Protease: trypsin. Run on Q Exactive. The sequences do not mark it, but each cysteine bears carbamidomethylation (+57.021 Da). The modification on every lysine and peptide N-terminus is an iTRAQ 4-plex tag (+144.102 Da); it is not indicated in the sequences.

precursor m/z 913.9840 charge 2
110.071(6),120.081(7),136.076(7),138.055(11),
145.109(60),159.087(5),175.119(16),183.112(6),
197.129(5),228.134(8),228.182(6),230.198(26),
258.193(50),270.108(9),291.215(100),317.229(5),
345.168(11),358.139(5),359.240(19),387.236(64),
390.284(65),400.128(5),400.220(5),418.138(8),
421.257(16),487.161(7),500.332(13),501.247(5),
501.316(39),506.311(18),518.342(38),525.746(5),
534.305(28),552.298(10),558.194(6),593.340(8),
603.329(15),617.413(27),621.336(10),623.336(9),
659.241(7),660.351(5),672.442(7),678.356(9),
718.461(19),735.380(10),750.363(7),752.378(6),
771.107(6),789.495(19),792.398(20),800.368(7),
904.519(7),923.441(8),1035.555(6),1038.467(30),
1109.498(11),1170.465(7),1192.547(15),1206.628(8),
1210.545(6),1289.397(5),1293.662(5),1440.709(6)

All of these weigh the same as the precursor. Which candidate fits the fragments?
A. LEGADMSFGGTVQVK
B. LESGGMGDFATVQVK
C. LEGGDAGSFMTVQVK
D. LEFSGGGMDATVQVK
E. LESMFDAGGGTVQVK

Answer: D
Matched b and y ion counts: 10 for A, 12 for B, 10 for C, 21 for D and 11 for E.

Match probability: 0.99
Fragment matches:
ion	m/z
y1	291.215
y2	390.284
y3	518.342
y4	617.413
y5	718.461
y6	789.495
y7	904.519
y8	1035.555
y11	1206.628
y12	1293.662
b1	258.193
b2	387.236
b3	534.305
b4	621.336
b5	678.356
b6	735.380
b7	792.398
b8	923.441
b9	1038.467
b10	1109.498
b11	1210.545
y3-H2O	500.332
y3-NH3	501.316
b4-H2O	603.329
b5-H2O	660.351
b11-H2O	1192.547
a1	230.198
a2	359.240
a3	506.311
a4	593.340
internal-VQ	228.134
internal-ATVQ	400.220
immonium F	120.081
whole tag	145.109